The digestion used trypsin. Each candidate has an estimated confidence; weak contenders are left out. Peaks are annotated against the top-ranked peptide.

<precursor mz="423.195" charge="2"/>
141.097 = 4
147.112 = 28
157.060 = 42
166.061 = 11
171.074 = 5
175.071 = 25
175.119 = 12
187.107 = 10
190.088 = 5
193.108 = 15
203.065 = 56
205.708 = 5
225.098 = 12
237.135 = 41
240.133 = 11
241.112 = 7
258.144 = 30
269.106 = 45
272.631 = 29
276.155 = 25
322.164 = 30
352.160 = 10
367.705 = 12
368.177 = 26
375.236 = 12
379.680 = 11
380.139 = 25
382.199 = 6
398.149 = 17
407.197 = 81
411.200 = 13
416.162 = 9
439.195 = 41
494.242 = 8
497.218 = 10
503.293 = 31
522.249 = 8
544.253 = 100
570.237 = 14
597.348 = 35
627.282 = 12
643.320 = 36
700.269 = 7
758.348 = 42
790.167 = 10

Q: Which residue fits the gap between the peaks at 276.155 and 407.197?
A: The observed gap, 131.042, agrees with the residue mass of methionine (M), 131.040.

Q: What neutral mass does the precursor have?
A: Mass (neutral) 844.375 Da, computed as (m/z − 1.00728) × 2.

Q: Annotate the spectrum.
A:
- y4+, 544.253
- y3+, 407.197
- b2+, 203.065
- internal-HM, 269.106
- y6+, 758.348
- b4+, 439.195
- internal-VH, 237.135
- y5+, 643.320
- y5++, 322.164
- y2-H2O+, 258.144
- y4++, 272.631
- y1+, 147.112
- internal-VHM, 368.177
- internal-HME-H2O, 380.139
- a2+, 175.071
- y2+, 276.155
- internal-HME, 398.149
- b5+, 570.237
- a4+, 411.200
- y6++, 379.680
- internal-VHME, 497.218
- internal-DVH, 352.160
- internal-HM-CO, 241.112

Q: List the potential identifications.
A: {"SDVHMEK": "99%"}

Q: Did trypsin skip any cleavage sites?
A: None.

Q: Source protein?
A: Probable rRNA-processing protein EBP2 homolog (EBP2, Q9LUJ5), residues 132 to 138 (other genes whose proteins hold it: 1).

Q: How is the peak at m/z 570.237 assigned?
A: Peak m/z 570.237 -> b5+: the first 5 residues (SDVHM), charge 1+.